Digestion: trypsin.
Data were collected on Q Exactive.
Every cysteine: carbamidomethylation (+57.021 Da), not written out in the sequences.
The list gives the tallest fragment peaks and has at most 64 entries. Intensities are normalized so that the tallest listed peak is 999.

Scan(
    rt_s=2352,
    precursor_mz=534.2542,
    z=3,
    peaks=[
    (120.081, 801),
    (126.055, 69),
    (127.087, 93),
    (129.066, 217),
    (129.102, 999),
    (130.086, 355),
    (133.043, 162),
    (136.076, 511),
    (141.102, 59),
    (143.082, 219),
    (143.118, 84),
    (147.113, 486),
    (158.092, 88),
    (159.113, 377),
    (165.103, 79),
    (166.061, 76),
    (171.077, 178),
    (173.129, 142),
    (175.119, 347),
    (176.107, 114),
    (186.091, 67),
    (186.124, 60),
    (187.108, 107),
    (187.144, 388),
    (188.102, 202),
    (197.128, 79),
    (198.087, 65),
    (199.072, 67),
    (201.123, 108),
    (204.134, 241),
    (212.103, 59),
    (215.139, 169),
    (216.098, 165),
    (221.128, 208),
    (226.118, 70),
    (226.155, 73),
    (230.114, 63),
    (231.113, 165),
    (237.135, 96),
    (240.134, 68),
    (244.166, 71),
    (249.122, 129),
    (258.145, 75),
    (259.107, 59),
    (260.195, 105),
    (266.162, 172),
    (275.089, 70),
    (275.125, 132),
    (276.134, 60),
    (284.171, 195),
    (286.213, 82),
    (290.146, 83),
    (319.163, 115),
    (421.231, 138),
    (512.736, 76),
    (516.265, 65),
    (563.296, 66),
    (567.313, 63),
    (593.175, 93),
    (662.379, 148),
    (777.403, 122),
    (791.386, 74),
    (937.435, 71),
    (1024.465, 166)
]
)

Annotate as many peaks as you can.
y1-18	129.102
imm. F	120.081
y1	147.113
y1-17	130.086
a2	188.102
y2	284.171
y2-18	266.162
y9	1024.465
b2	216.098
imm. C(cam)	133.043
y6	662.379
y3	421.231
y7	777.403
y9(2+)	512.736
y8	937.435
b2-17	199.072
b2-18	198.087

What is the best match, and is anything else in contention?
NTFTLSCDGALHHK
Chance of being right: 99%
Alternative assignments: none found

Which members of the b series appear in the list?
b2.